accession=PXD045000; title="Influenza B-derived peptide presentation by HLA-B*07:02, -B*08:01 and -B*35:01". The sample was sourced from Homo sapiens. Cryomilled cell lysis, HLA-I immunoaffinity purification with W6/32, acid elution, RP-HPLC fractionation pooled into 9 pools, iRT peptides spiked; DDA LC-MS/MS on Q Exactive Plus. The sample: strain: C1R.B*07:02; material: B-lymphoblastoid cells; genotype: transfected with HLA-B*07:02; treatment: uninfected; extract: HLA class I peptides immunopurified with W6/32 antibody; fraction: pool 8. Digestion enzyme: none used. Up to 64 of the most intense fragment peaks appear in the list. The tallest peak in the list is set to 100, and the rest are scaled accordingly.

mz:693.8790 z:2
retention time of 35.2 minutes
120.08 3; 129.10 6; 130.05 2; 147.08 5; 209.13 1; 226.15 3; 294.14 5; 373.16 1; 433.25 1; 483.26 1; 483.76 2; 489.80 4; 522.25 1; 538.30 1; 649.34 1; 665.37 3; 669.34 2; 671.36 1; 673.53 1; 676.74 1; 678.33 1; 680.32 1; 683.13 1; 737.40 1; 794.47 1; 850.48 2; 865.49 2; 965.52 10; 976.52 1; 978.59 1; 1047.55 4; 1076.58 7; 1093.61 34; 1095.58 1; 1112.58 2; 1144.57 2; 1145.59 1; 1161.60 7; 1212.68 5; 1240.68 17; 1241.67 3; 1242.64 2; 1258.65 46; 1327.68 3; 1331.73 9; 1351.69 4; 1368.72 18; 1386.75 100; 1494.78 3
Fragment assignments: y1 +Q 147.08, y2 +F 294.14, y4 +LD 522.25, y8 976.52, y9 +A 1047.55, y10 +N 1161.60, y11 +P 1258.65, b2 +KP 226.15, b7 794.47, b8 +A 865.49, b8^2 433.25, b9 +L 978.59, b9^2 489.80, b10 +D 1093.61, b11 +F 1240.68, y1-NH3 130.05, y10-NH3 1144.57, b2-NH3 209.13, b10-NH3 1076.58, b10-H2O^2 538.30, a11 1212.68, parent 1386.75, immonium F 120.08
Call: KPNANRIALDFQ
Estimated probability: 0.99
Modifications: none; Monoisotopic mass: 1385.7415 Da; Precursor mass error: +1.4 ppm; Matched intensity: 76%; Bonds covered: 9 of 11; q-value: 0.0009; Species: Homo sapiens; Observed mass: 1385.743 Da; Residues whose order the peaks leave open: N5-I7